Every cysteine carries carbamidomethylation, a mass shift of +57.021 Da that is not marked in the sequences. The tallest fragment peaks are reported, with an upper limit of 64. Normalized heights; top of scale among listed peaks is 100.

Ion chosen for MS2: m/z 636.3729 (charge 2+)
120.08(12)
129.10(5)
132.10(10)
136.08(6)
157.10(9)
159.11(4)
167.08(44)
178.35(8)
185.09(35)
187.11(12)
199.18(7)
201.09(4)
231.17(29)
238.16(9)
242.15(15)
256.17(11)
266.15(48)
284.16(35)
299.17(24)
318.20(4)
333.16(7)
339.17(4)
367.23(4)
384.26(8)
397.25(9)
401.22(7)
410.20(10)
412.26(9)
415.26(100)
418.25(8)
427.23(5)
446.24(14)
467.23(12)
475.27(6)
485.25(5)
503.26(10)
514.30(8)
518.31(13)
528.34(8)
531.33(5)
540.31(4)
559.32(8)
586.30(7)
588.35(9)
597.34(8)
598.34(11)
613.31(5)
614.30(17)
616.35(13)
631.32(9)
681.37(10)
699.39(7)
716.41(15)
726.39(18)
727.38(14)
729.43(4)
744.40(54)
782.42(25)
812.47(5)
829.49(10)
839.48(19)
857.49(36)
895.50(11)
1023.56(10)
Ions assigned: 132.10 = y1+ +L | 231.17 = y2+ +V | 318.20 = y3+ +S | 415.26 = y4+ +P | 528.34 = y5+ +I | 242.15 = b2+ +IQ | 299.17 = b3+ +G | 412.26 = b4+ +I | 540.31 = b6+ +GA | 597.34 = b7+ +G | 744.40 = b8+ +F | 857.49 = b9+ +I | 397.25 = y4-H2O+ | 726.39 = b8-H2O+ | 727.38 = b8-NH3+ | 839.48 = b9-H2O+ | 1023.56 = b11-H2O+ | 384.26 = a4+ | 716.41 = a8+ | 829.49 = a9+ | 157.10 = PS-CO internal | 159.11 = SV-CO internal | 167.08 = PS-H2O internal | 185.09 = PS internal | 187.11 = SV internal | 266.15 = PSV-H2O internal | 284.16 = PSV internal | 333.16 = GAGF internal | 120.08 = F immonium
Proposed peptides: {"IQGIGAGFIPSVL": "99%"}
Modifications: none
Elemental formula: C60H98N14O16
Monoisotopic mass: 1270.7285 Da
Precursor neutral mass: 1270.731 Da
Cleavage: one end was not made by the enzyme

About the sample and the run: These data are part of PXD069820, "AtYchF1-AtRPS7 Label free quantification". The sample is from Arabidopsis thaliana. Total protein from 11-day-old whole seedlings, chloroform-methanol precipitation, urea lysis, DTT/iodoacetamide, overnight tryptic digestion, C18 desalting; label-free LC-MS/MS on an Orbitrap Fusion Lumos. The sample: material: whole seedlings; time: 11 days old. For digestion, trypsin was used. Mass spectrometer Orbitrap Fusion Lumos, fragmentation HCD.